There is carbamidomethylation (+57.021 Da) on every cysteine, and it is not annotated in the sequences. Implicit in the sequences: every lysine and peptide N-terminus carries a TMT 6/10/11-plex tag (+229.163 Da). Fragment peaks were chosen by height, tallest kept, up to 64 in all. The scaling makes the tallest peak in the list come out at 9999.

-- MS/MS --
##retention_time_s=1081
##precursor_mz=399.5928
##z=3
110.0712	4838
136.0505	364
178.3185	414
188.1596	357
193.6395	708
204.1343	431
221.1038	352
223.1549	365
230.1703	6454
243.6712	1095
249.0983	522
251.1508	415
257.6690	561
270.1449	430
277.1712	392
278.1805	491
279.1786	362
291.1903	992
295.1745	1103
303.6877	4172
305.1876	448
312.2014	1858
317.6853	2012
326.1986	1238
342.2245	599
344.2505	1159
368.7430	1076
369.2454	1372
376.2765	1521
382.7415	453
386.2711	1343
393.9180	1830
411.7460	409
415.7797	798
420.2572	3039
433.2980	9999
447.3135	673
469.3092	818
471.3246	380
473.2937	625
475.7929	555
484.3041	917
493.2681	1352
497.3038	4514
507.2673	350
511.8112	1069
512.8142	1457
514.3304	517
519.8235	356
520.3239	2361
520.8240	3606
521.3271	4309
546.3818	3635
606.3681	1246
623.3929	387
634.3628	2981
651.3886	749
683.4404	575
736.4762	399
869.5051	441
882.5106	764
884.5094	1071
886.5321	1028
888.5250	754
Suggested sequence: RAGHAVK
Match probability: 50%
Runners-up: ARGHAVK - 20%; something else - 30%
The order of two neighbouring residues is in doubt.
Precursor neutral mass: 1195.757 Da
What each peak is for the leading candidate:
y1	376.2765
y3	546.3818
y4	683.4404
y4++	342.2245
b1	386.2711
b1++	193.6395
b3	514.3304
b3++	257.6690
b4	651.3886
b4++	326.1986
b3-NH3	497.3038
b4-NH3	634.3628
b4-NH3++	317.6853
a4	623.3929
p-NH3+++	393.9180
imm. H	110.0712
intact tag	230.1703

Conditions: The sample derives from Homo sapiens. Sample details: material: cultured cells. The peptides result from digestion with trypsin. The instrument in this experiment was Orbitrap Fusion Lumos; ions were fragmented by HCD.